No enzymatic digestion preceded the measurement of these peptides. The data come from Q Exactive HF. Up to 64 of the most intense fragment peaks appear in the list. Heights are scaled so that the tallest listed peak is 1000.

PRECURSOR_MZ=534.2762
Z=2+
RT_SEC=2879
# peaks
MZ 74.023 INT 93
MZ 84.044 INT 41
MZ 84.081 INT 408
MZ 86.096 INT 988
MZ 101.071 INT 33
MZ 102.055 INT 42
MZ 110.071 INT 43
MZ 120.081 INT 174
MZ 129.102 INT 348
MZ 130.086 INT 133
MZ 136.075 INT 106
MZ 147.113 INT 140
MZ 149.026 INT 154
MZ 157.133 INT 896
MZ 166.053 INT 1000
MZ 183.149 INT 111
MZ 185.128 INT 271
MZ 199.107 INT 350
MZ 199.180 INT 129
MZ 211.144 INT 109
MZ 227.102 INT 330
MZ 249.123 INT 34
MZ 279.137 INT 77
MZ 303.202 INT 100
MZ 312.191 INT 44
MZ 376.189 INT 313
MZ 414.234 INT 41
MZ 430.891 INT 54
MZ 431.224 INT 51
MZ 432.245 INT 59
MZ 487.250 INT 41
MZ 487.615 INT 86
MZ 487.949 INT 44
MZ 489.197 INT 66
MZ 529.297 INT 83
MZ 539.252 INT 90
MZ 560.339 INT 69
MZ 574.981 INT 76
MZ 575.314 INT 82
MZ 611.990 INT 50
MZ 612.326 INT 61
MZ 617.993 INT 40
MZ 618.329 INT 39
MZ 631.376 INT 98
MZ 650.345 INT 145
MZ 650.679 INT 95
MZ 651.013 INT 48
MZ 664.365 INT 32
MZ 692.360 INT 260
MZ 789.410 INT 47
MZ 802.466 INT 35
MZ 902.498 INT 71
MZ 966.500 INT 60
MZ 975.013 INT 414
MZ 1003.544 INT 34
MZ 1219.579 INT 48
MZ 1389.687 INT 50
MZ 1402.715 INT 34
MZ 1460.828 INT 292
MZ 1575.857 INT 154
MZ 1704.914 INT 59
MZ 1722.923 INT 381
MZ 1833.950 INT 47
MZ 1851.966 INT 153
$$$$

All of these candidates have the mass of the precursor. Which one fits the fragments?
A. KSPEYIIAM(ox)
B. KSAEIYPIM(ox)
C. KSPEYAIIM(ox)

KSAEIYPIM(ox), candidate B.

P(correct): 99%
Peak labels: 166.053 (y1), 86.096 (Imm-L/I), 84.081 (Imm-K-NH3), 199.107 (b2-NH3), 376.189 (y3), 692.360 (b6), 136.075 (Imm-Y), 539.252 (y4), 529.297 (b5), 279.137 (y2), 902.498 (b8), 789.410 (b7), 312.191 (y3-CH4SO), 102.055 (Imm-E), 84.044 (Imm-E-H2O), 664.365 (a6)